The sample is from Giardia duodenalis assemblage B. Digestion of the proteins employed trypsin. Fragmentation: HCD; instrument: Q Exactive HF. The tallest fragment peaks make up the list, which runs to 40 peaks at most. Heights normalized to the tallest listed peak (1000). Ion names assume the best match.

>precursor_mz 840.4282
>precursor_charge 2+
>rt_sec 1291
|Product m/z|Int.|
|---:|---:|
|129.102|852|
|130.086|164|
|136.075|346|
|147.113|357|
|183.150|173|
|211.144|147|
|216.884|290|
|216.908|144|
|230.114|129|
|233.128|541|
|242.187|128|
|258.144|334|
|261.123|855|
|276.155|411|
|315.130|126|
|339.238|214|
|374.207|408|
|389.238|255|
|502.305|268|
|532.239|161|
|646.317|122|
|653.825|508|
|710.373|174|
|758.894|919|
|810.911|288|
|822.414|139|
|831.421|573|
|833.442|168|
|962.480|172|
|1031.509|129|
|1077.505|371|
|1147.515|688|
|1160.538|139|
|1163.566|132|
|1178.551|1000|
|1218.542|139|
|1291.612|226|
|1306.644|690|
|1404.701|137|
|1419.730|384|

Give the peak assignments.
129.10 → y_1-H2O
130.09 → y_1-NH3
136.08 → immonium Y
147.11 → y_1
183.15 → PI-CO internal
211.14 → PI internal
230.11 → TQ internal
233.13 → a_2
242.19 → IK internal
258.14 → y_2-H2O
261.12 → b_2
276.16 → y_2
339.24 → PIK internal
374.21 → b_3
389.24 → y_3
502.31 → b_4
646.32 → b_11²⁺
653.83 → y_11²⁺
710.37 → y_12²⁺
758.89 → y_13²⁺
831.42 → precursor-H2O²⁺
833.44 → y_7
962.48 → y_8
1077.51 → y_9
1160.54 → y_10-H2O
1163.57 → b_10
1178.55 → y_10
1291.61 → b_11
1306.64 → y_11
1404.70 → b_12
1419.73 → y_12

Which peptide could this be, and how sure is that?
YPIKTDENTTQIEK
Certainty: 0.99

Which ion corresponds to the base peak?
The ion y_10 gives the peak at m/z 1178.551; it corresponds to the last 10 residues (TDENTTQIEK), charge 1+.

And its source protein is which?
LSU ribosomal protein L23P (QR46_3221, A0A132NRZ2), residues 64 to 77.

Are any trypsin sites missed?
1, namely after K4.